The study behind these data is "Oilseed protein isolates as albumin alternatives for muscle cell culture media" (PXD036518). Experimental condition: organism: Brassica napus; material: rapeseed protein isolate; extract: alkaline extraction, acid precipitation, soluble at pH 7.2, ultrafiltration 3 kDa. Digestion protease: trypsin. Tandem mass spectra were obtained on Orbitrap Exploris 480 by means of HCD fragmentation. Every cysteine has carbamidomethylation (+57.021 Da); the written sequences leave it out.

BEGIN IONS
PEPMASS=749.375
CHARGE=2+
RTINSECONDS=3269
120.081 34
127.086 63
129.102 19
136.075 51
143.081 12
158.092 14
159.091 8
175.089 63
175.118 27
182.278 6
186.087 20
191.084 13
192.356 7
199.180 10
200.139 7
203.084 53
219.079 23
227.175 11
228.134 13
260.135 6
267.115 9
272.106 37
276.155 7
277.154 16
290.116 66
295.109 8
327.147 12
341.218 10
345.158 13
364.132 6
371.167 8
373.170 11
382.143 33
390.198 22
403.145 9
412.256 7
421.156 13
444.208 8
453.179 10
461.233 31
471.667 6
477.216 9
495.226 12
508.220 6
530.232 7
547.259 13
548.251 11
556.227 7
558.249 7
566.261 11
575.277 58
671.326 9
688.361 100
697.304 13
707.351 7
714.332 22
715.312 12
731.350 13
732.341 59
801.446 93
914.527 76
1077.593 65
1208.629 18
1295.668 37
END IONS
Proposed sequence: AMSMYLILNANEK
Reliability: 99%
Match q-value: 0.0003
Fragment matches: y1-H2O = 129.102, imm Y = 136.075, int(NA-CO) = 158.092, a2 = 175.089, int(NA) = 186.087, int(MS-CO) = 191.084, int(LI-CO) = 199.180, int(LN-CO) = 200.139, b2 = 203.084, int(MS) = 219.079, int(LI) = 227.175, int(LN) = 228.134, int(MY-CO) = 267.115, b3-H2O = 272.106, y2 = 276.155, int(YL) = 277.154, b3 = 290.116, int(MY) = 295.109, int(ILN) = 341.218, int(SMY-H2O) = 364.132, y3-NH3 = 373.170, int(SMY) = 382.143, y3 = 390.198, b4-H2O = 403.145, int(ILNA) = 412.256, b4 = 421.156, y4-NH3 = 444.208, y4 = 461.233, int(SMYL) = 495.226, y5-NH3 = 558.249, y5 = 575.277, y6 = 688.361, b6 = 697.304, y7 = 801.446, y8 = 914.527, y9 = 1077.593, y10 = 1208.629, y11 = 1295.668